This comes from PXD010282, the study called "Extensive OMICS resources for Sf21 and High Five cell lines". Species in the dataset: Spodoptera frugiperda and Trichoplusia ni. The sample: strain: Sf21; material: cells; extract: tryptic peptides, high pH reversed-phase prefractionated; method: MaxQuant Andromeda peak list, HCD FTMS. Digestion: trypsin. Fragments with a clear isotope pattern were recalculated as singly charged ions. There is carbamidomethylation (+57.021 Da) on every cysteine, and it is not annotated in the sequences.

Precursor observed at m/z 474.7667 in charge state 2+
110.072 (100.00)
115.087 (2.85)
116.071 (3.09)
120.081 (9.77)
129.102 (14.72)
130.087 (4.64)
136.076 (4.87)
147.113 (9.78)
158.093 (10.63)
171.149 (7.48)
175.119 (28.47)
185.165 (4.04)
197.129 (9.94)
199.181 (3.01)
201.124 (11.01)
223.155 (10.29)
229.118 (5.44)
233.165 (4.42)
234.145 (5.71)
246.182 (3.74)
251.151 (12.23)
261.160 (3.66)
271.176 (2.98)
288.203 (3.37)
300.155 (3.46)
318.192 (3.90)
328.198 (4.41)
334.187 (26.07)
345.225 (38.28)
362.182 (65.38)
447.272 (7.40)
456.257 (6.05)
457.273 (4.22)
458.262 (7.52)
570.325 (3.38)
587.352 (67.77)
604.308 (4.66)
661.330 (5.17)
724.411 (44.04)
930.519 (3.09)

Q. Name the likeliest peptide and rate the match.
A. [Gln->pyro-Glu]-QLHLEGLR
Posterior probability: 99%
Alternatives: nothing close

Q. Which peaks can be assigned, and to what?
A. immonium H = 110.072 | y1-NH3 = 158.093 | y1 = 175.119 | a2 = 197.129 | int LH-CO = 223.155 | int LH = 251.151 | y2-NH3 = 271.176 | y2 = 288.203 | int LEG = 300.155 | y3-NH3 = 328.198 | a3 = 334.187 | y3 = 345.225 | b3 = 362.182 | y4-H2O = 456.257 | y5-NH3 = 570.325 | y5 = 587.352 | b5 = 604.308 | b6 = 661.330 | y6 = 724.411

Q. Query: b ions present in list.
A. b3, b5 and b6.